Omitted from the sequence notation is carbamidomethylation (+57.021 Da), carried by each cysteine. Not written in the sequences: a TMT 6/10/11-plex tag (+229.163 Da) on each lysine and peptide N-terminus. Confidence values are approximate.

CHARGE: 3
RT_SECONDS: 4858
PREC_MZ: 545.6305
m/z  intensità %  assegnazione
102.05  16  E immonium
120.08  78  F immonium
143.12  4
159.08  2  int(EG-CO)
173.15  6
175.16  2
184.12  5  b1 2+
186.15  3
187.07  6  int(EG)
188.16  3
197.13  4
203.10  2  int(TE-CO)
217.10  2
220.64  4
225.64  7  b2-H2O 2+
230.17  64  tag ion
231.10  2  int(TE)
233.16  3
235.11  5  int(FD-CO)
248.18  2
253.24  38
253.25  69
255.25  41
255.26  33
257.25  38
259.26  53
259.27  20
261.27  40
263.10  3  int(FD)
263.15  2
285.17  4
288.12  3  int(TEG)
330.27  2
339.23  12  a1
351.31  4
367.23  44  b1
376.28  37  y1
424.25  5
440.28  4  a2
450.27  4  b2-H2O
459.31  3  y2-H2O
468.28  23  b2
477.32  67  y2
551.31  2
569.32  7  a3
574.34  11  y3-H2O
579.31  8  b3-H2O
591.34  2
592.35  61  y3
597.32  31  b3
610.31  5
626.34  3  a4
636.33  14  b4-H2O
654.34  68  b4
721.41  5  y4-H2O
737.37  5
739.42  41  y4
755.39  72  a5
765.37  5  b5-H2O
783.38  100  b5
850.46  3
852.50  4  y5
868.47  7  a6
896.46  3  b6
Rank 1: HTEGEIFDTK
Est. probability: 99%
Chemical formula: C67[13C]8H117N15[15N]2O23 | Intensity explained: 67% | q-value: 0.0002 | Stretches of unproven order: none

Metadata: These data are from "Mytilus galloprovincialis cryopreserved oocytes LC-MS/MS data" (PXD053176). Taxonomy: Mytilus galloprovincialis. Sample details: material: oocytes; multiplexed conditions: seawater control, DMSO 1.5 M, ethylene glycol 1.5 M, each cryoprotectant with flash freezing or monitored slow freezing; fraction: 3. Enzyme used for proteolysis: trypsin. Mass spectrometer: LTQ Orbitrap Elite.